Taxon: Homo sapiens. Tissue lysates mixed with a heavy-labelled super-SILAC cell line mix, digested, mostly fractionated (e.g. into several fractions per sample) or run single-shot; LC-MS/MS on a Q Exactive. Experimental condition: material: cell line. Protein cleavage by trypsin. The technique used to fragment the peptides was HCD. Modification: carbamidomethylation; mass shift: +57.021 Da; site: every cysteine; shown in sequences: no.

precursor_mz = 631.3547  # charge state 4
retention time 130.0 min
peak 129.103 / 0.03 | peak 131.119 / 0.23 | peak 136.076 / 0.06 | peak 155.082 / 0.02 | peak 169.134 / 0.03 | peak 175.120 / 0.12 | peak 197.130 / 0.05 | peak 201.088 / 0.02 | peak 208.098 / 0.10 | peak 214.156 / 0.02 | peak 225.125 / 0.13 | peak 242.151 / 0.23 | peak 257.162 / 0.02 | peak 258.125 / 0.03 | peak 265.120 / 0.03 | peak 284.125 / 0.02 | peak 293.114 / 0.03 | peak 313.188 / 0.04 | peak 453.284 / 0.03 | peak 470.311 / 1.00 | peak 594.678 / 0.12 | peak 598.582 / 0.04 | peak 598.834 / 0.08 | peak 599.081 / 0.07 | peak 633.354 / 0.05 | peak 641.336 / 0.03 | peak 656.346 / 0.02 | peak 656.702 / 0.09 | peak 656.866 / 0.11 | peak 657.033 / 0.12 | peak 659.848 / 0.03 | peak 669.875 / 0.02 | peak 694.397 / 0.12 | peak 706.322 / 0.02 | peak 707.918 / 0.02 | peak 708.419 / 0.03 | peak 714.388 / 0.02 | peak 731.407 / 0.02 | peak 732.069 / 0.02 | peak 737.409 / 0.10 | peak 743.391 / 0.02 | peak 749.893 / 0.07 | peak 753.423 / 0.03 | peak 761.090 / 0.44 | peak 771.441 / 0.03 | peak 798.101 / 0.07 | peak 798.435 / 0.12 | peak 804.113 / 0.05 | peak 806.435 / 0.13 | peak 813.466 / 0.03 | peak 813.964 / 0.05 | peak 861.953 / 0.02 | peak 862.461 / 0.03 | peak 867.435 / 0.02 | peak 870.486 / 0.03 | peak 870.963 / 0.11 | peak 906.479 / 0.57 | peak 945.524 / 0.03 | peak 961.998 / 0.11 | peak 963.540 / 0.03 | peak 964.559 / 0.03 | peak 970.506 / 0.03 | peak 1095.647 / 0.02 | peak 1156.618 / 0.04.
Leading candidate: LQAELADRPNPPTRPLPADPVVR (90%)
Modified residues: none | Formula: C111H184N34O33 | Precursor mass error: +5.2 ppm | Protein match: Disintegrin and metalloproteinase domain-containing protein 15 (ADAM15, Q13444) | Position in protein: 783-805 | Organism: Homo sapiens | Precursor neutral mass: 2521.390 Da
Fragment matches:
169.134  internal PV-CO
175.120  y1
197.130  internal PV
201.088  internal AE
214.156  a2
225.125  b2-NH3
242.151  b2
257.162  y2-NH3
284.125  internal PAD
313.188  b3
453.284  y4-NH3
470.311  y4
594.678  y16+++
656.702  y18+++
657.033  y18+++ 13C
694.397  y19+++
707.918  y13++
708.419  y13++ 13C
737.409  y20+++
753.423  y7
761.090  y21+++
813.466  y15++
813.964  y15++ 13C